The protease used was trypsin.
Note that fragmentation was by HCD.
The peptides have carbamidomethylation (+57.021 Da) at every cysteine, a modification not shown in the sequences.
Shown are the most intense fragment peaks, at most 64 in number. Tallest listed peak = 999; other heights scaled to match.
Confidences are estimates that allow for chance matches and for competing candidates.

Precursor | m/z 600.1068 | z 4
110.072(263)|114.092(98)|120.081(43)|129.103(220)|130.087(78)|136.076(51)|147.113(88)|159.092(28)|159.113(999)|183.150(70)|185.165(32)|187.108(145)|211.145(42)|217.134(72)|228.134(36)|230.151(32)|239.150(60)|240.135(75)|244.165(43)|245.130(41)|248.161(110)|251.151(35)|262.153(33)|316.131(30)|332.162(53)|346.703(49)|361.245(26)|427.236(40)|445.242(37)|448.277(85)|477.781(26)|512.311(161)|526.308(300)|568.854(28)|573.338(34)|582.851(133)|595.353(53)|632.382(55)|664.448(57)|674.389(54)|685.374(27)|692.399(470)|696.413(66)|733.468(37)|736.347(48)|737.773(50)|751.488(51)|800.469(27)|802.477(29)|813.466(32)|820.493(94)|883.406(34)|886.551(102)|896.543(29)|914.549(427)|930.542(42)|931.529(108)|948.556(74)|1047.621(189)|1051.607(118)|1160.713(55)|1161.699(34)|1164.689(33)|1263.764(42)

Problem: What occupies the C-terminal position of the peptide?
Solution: K (lysine).

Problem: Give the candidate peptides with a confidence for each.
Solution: SVPLLRAISYHLVQKPFSLTK, confident

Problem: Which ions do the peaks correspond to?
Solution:
- 110.072: imm(H)
- 120.081: imm(F)
- 129.103: y1-H2O
- 130.087: y1-NH3
- 136.076: imm(Y)
- 147.113: y1
- 159.113: a2
- 183.150: PL-CO internal
- 187.108: b2
- 211.145: PL internal
- 217.134: PF-CO internal
- 228.134: VQ internal
- 230.151: y2-H2O
- 245.130: PF internal
- 248.161: y2
- 251.151: HL internal
- 332.162: PFS internal
- 346.703: y6(2+)
- 361.245: y3
- 445.242: PFSL internal
- 448.277: y4
- 664.448: PLLRAI internal
- 674.389: y6-H2O
- 692.399: y6
- 737.773: y19(3+)
- 802.477: y7-H2O
- 820.493: y7
- 930.542: y8-H2O
- 931.529: y8-NH3
- 948.556: y8
- 1047.621: y9
- 1160.713: y10